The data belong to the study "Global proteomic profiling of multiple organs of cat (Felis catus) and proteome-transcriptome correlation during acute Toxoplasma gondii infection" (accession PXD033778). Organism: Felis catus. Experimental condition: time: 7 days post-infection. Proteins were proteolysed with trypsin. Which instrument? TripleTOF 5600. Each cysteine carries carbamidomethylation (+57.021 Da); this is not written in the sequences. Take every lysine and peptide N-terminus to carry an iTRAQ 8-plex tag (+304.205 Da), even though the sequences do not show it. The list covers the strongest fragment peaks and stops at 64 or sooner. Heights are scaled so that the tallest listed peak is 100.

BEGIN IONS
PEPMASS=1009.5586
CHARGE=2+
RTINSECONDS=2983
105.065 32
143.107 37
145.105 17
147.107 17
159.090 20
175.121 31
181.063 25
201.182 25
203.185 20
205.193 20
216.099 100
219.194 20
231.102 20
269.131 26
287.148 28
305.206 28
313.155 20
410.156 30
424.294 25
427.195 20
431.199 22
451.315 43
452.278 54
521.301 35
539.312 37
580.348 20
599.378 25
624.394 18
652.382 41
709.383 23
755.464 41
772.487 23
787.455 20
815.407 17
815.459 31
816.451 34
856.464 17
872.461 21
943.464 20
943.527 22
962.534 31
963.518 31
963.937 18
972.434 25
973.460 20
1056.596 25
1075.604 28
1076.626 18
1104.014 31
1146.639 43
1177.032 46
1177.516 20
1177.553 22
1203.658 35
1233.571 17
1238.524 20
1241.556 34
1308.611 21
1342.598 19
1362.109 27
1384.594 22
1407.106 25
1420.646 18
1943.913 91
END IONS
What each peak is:
a1	424.29
y1	451.32
b1	452.28
b2-H2O	521.30
b2	539.31
a3	624.39
b4	815.46
y4	872.46
b5	962.53
y6	1056.60
b6	1075.60
b7	1146.64
y7	1203.66
Assignment: FSIYFLAYEEK, confident, 99%
Modifications: only the fixed ones | Molecular formula: C84[13C]14H144N18[15N]2O25 | Calculated mass: 2017.1022 Da | Precursor error: +0.2 ppm | Share of listed intensity explained: 24% | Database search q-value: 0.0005 | Species: Felis catus | Precursor neutral mass: 2017.103 Da | Order not shown by the fragments: I3-Y4, Y8-E10